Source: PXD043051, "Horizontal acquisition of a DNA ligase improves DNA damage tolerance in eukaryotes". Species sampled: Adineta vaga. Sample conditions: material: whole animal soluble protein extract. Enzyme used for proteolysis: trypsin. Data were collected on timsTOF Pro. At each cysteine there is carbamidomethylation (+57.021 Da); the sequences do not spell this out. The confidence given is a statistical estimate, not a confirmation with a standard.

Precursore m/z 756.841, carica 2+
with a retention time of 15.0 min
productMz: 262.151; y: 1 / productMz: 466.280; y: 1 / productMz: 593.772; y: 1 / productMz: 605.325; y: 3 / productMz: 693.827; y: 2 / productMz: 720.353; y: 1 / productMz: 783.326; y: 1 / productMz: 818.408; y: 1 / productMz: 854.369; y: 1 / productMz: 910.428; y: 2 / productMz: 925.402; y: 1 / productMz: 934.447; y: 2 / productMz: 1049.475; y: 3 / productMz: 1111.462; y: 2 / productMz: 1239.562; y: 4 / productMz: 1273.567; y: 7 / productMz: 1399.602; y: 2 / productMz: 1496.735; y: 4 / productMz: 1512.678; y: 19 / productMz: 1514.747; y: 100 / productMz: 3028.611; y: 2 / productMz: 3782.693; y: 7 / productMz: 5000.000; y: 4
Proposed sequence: LCKGEAASSFGDDR
Confidence: fairly confident, 90%
Close rivals: none close
Chemical formula: C61H97N19O24S
Calculated monoisotopic mass: 1511.6675 Da
Intensity explained: 18%
Backbone bonds with an ion: 6 of 13
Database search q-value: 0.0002
Measured neutral mass: 1511.667 Da
Fragment annotation: [(1512.678, "precursor"), (1239.562, "y12"), (1111.462, "y11"), (1399.602, "y13"), (925.402, "y9"), (854.369, "y8"), (783.326, "y7")]